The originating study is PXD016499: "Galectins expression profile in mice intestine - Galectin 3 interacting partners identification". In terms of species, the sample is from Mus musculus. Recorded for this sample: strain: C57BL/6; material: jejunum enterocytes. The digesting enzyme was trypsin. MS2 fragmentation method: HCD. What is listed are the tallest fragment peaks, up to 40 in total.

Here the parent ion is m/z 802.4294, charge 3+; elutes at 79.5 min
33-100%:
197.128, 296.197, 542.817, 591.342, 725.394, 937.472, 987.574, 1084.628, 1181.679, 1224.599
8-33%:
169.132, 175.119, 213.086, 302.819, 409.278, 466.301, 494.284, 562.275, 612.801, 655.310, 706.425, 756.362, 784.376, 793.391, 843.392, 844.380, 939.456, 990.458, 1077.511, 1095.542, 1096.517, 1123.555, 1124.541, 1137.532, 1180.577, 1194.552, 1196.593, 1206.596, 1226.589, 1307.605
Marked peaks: none
Likeliest peptide: no peptide assigned